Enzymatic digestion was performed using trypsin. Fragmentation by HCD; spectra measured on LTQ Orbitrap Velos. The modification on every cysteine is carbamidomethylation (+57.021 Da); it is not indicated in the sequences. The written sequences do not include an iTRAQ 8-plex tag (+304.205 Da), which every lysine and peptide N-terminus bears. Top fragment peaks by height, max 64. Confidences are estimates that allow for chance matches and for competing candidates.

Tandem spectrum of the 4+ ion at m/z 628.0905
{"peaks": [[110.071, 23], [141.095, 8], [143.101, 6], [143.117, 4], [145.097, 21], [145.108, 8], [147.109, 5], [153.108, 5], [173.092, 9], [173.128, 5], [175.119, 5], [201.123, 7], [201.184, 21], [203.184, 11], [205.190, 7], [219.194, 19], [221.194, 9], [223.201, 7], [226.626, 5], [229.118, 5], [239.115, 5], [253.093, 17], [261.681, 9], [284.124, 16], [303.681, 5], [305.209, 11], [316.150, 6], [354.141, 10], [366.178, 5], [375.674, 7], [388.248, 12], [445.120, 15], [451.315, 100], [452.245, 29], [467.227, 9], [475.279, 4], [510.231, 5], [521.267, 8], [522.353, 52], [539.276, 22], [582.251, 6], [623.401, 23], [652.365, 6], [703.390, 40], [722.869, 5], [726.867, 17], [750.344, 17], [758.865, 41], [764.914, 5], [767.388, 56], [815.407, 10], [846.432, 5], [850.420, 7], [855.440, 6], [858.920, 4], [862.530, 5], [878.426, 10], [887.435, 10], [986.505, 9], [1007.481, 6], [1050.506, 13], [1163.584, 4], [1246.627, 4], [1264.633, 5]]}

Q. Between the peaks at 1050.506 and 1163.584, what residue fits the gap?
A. Peak-to-peak difference 113.078; matches leucine or isoleucine (L/I), residue mass 113.084.

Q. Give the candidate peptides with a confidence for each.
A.
- M(ox)SLDPADLTHDISGLTAK	secure

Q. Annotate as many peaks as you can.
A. 110.071: Imm-H, 145.097: internal TA-CO, 173.092: internal TA, 173.128: internal SL-CO, 201.123: internal SL, 229.118: internal LD, 239.115: internal TH, 253.093: internal HD, 261.681: y_2 2+, 284.124: internal DPA, 305.209: intact tag, 316.150: internal SLD, 354.141: internal THD, 366.178: internal HDI, 388.248: y_5-H2O 2+, 451.315: y_1, 452.245: b_1, 467.227: internal DLTH, 475.279: b_2-CH4SO, 521.267: b_2-H2O, 522.353: y_2, 539.276: b_2, 623.401: y_3, 652.365: b_3, 703.390: b_4-CH4SO, 758.865: b_11 2+, 767.388: b_4, 815.407: b_12 2+, 846.432: b_5-H2O, 858.920: b_13 2+, 862.530: y_6-H2O, 878.426: b_14-H2O 2+, 887.435: b_14 2+, 986.505: b_7-CH4SO, 1050.506: b_7, 1163.584: b_8, 1246.627: b_9-H2O, 1264.633: b_9

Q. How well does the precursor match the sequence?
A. The error is -1.0 ppm, given a calculated m/z of 628.0912.

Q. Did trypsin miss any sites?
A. Missed cleavages: none.

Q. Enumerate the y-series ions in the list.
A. y1, y2 and y3.

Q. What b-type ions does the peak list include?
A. b1, b2, b3, b4, b7, b8, b9, b11, b12, b13 and b14.